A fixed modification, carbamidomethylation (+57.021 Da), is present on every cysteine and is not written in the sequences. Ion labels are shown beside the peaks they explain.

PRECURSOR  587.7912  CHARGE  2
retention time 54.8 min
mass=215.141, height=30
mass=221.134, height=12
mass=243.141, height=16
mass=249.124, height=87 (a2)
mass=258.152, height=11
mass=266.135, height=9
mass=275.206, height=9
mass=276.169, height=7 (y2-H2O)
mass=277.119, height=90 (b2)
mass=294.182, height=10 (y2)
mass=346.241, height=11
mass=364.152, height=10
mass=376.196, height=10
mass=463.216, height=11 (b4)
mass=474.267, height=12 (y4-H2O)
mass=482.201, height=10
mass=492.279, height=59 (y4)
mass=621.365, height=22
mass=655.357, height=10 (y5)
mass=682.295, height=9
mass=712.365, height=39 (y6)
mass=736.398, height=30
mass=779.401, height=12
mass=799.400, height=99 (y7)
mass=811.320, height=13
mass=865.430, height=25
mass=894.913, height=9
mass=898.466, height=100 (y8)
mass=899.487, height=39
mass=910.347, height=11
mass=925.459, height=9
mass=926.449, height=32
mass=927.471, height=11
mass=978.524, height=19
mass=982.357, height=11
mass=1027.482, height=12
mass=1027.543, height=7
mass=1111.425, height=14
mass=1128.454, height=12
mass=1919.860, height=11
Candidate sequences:
  FEVSGYPTFK	99%
PTMs: none
Monoisotopic mass: 1173.5706 Da
Precursor mass error: -2.4 ppm
Bonds covered: 6 of 9
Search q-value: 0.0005

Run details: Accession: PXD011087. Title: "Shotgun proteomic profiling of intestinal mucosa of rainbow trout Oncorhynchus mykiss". The sample analysed here came from Oncorhynchus mykiss. Posterior intestinal mucosa scraped, pooled from 3 fish, lysed in urea/thiourea/CHAPS buffer, FASP digestion with trypsin/Lys-C, iRT peptides spiked; microflow C18 LC on TripleTOF 5600+, information-dependent acquisition (Top-40) for library, SWATH for quantification. Sample conditions: material: posterior intestinal mucosa; treatment: Yersinia ruckeri biotype 2 (A7959-11) bath exposure; time: 3 days post exposure; extract: FASP tryptic digest. Protein digestion was performed with trypsin. Spectra from TripleTOF 5600.